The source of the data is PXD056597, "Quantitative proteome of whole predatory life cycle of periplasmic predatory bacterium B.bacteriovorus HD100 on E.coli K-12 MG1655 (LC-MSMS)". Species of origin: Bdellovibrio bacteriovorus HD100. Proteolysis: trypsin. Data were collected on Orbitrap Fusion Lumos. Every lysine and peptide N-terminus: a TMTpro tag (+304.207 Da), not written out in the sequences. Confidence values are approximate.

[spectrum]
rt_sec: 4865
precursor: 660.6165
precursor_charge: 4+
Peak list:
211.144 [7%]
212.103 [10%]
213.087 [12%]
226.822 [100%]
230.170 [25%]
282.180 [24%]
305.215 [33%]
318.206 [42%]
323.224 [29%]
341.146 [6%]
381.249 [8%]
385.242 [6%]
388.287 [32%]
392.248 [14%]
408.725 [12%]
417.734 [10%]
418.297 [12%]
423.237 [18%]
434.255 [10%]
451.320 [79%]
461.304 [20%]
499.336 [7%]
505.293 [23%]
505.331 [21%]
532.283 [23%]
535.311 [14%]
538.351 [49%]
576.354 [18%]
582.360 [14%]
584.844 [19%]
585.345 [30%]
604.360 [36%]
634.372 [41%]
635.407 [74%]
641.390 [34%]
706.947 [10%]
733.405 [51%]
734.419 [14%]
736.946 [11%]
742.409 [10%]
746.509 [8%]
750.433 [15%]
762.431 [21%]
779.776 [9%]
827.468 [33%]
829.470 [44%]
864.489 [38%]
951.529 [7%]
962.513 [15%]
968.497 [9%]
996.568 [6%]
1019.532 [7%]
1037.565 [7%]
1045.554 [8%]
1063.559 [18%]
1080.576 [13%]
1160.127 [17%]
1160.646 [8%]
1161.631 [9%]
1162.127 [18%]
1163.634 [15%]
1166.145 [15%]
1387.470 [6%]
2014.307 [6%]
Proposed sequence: EAVETQTPIAVGFIEDPSK
Assignment confidence: very high, 99%
Competing matches: n/a
Mass error: +0.7 ppm
Intensity explained: 36%
Cleavages seen: 10 of 18
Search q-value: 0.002
Precursor neutral mass: 2638.437 Da
Annotation: y1 451.32, y3 635.41, b4 733.41, y2 538.35, y3++ 318.21, b3 604.36, tag ion 305.22, PIA internal 282.18, b2 505.29, b7 1063.56, y4 750.43, b6 962.51, b1 434.26, PIAV internal 381.25, b7-H2O 1045.55